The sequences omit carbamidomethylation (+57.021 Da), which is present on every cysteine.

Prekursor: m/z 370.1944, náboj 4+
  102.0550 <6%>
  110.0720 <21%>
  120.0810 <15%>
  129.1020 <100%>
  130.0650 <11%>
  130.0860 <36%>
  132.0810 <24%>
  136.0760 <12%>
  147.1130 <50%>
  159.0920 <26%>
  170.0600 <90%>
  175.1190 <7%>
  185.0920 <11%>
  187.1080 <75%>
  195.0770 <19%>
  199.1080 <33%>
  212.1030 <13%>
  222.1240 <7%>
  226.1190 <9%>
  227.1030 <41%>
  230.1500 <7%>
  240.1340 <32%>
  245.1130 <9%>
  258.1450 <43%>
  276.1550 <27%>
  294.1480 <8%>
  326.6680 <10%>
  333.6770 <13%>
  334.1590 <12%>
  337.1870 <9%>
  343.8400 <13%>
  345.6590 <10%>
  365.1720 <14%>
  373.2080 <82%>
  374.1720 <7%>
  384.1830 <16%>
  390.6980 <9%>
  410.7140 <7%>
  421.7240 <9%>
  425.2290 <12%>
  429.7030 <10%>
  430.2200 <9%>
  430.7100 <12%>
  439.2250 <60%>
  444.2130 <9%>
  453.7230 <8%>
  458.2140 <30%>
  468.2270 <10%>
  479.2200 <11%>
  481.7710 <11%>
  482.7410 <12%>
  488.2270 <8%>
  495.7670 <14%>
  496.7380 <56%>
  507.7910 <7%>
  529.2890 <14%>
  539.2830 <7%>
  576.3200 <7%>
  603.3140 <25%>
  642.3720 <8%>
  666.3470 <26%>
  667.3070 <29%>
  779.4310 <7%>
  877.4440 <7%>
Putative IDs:
* DPNHFRPAGLPEK, confident
Modified residues: none
Molecular formula: C66H100N20O19
Precursor mass error: +0.8 ppm
Ion assignments:
- 102.0550: Imm-E
- 110.0720: Imm-H
- 120.0810: Imm-F
- 129.1020: y1-H2O+
- 130.0860: y1-NH3+
- 147.1130: y1+
- 185.0920: a2+
- 187.1080: y3++
- 195.0770: b2-H2O+
- 226.1190: internal PAG
- 258.1450: y2-H2O+
- 276.1550: y2+
- 373.2080: y3+
- 384.1830: b6++
- 468.2270: b8++
- 488.2270: b9-NH3++
- 496.7380: b9++
- 507.7910: y9++
- 576.3200: y10++

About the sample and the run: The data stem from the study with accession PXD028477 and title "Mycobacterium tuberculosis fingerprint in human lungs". Species listed for the study: Homo sapiens and Mycobacterium tuberculosis H37Rv. Conditions of this sample: material: exhaled breath condensate; extract: total protein, trypsin digest. Enzyme: trypsin. The instrument was Q Exactive HF-X.